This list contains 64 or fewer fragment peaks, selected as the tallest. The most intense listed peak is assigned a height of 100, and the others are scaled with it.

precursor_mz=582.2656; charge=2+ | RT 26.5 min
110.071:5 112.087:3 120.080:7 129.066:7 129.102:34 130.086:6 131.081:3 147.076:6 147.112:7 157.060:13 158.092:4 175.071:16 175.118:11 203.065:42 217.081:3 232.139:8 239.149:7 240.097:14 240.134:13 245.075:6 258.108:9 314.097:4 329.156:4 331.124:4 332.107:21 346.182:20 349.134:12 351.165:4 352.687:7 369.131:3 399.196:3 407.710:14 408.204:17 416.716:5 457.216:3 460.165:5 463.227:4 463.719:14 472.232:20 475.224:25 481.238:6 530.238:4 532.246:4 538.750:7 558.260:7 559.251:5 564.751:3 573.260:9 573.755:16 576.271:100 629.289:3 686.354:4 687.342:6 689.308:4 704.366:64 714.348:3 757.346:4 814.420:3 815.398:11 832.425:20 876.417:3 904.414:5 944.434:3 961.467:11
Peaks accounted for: 112.087: imm(R-NH3), 158.092: y1-NH3, 175.071: a2, 175.118: y1, 203.065: b2, 217.081: DE-CO internal, 232.139: y2, 240.097: EQ-H2O internal, 245.075: DE internal, 258.108: EQ internal, 314.097: b3-H2O, 329.156: y3-NH3, 332.107: b3, 346.182: y3, 352.687: y6^2, 407.710: y7-H2O^2, 408.204: y7-NH3^2, 416.716: y7^2, 457.216: y4-H2O, 460.165: b4, 472.232: y8-H2O^2, 475.224: y4, 481.238: y8^2, 530.238: y9-NH3^2, 538.750: y9^2, 558.260: y5-H2O, 573.260: precursor-H2O^2, 573.755: precursor-NH3^2, 576.271: y5, 686.354: y6-H2O, 687.342: y6-NH3, 689.308: b6, 704.366: y6, 814.420: y7-H2O, 815.398: y7-NH3, 832.425: y7, 944.434: y8-NH3, 961.467: y8
Top hit: SDEQKTENGR (almost certain, 99%)
Modifications: none
Monoisotopic mass: 1162.5214 Da
Explained intensity: 75%
Cleavages seen: 9 of 9
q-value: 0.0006
Order taken from the database: none

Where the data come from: Protein digestion was performed with trypsin. Instrument and fragmentation method: Orbitrap Exploris 480, HCD.